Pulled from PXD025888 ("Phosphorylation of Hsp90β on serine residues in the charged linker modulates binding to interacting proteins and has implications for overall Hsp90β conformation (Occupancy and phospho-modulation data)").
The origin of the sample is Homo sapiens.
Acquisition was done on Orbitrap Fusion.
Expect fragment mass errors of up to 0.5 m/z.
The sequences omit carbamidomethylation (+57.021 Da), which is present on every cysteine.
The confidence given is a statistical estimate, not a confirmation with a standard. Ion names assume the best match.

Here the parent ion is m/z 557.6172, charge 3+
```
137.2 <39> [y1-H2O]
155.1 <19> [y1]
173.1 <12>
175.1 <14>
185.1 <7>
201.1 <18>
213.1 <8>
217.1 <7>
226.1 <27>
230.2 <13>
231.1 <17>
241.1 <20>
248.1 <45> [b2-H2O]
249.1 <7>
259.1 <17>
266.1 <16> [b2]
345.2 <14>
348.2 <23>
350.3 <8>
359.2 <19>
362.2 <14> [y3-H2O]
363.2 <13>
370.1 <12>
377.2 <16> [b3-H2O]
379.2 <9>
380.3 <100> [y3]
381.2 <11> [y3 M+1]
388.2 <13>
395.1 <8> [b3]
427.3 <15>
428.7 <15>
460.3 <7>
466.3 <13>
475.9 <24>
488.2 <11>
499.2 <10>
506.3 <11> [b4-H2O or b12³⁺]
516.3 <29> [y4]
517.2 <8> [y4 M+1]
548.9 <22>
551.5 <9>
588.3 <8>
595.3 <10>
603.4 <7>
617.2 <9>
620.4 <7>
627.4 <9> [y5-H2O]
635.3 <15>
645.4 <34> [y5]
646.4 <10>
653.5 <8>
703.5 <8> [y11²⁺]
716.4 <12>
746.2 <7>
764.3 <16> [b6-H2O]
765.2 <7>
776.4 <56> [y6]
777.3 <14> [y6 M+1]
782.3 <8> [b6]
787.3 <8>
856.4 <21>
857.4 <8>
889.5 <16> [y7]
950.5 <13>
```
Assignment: EK[Label:13C(6)15N(2)]EEEELMEK[Label:13C(6)15N(2)]PQK[Label:13C(6)15N(2)]
Est. probability: 99%
PTMs: a heavy SILAC label on K2, a heavy SILAC label on K10 and a heavy SILAC label on K13 | Formula: C51[13C]18H115N11[15N]6O27S | Matched intensity: 46% | Backbone bonds with an ion: 8 of 12 | Protein's organism: Homo sapiens | Observed mass: 1669.830 Da